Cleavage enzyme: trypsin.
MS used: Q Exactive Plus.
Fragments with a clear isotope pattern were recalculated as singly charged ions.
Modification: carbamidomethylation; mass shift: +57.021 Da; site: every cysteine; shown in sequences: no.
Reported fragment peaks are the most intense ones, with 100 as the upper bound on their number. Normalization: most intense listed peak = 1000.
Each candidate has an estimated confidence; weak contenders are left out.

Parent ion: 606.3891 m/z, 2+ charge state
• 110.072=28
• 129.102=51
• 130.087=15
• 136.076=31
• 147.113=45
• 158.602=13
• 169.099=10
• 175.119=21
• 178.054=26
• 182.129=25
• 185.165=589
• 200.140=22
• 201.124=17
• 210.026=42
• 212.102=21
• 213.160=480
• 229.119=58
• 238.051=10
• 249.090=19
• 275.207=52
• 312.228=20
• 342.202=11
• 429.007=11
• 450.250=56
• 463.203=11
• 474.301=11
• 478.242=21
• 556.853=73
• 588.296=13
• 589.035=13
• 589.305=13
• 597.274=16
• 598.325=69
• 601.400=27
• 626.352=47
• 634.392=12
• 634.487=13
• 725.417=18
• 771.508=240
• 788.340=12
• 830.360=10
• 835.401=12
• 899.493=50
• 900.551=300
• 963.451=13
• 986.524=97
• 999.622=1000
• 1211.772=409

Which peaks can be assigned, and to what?
* 147.113 = y1
* 275.207 = y2
* 601.400 = y5
* 771.508 = y7
* 900.551 = y8
* 999.622 = y9
* 556.853 = y10++
* 213.160 = b2
* 312.228 = b3
* 725.417 = b7
* 129.102 = y1-H2O
* 130.087 = y1-NH3
* 185.165 = a2
* 1211.772 = precursor
* 201.124 = internal VE-CO
* 229.119 = internal VE
* 342.202 = internal IVE

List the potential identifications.
VIVEGINLVKK
Match probability: 99%
Next best: none

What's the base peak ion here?
m/z 999.622 = y9; the last 9 residues (VEGINLVKK), charge 1+.

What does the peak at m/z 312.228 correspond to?
That's b3 at m/z 312.228, in other words the first 3 residues (VIV), charge 1+.